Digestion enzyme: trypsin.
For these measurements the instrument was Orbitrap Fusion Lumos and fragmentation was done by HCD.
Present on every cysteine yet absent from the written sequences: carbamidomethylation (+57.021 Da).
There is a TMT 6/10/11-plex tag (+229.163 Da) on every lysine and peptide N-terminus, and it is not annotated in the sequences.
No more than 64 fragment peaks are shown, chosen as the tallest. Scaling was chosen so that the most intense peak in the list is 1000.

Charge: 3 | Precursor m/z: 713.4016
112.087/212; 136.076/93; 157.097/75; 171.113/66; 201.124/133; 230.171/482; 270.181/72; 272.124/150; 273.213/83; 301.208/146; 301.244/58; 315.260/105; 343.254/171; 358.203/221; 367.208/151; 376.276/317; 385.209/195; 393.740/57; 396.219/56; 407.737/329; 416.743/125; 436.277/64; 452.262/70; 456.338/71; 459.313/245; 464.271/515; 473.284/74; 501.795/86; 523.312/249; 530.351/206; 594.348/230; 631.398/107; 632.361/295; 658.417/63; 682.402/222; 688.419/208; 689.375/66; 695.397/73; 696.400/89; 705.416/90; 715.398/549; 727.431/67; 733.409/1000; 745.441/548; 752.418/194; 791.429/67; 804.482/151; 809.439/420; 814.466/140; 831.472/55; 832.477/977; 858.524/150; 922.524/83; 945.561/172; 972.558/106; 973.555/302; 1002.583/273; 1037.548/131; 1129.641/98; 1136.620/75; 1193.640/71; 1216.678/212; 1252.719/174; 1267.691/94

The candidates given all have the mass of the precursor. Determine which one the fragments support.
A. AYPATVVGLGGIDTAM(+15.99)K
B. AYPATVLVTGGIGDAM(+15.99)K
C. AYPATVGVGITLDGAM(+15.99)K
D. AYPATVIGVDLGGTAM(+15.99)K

Answer: D

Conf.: very strong, 99%
Annotation: [(136.076, "imm Y"), (157.097, "internal-GV"), (171.113, "internal-IG"), (201.124, "internal-TV"), (230.171, "cleaved tag"), (270.181, "internal-VIG"), (272.124, "internal-GVD"), (273.213, "a1+"), (301.208, "b1+"), (376.276, "y1+"), (385.209, "internal-IGVD"), (396.219, "y6-H2O++"), (436.277, "a2+"), (459.313, "y2-CH4SO+"), (464.271, "b2+"), (523.312, "y2+"), (530.351, "y3-CH4SO+"), (594.348, "y3+"), (631.398, "y4-CH4SO+"), (632.361, "b4+"), (688.419, "y5-CH4SO+"), (695.397, "y4+"), (705.416, "a5+"), (715.398, "b5-H2O+"), (733.409, "b5+"), (745.441, "y6-CH4SO+"), (752.418, "y5+"), (791.429, "y6-H2O+"), (804.482, "a6+"), (809.439, "y6+"), (814.466, "b6-H2O+"), (832.477, "b6+"), (858.524, "y7-CH4SO+"), (922.524, "y7+"), (945.561, "b7+"), (973.555, "y8-CH4SO+"), (1002.583, "b8+"), (1037.548, "y8+"), (1129.641, "y10-CH4SO+"), (1136.620, "y9+"), (1193.640, "y10+"), (1216.678, "b10+")]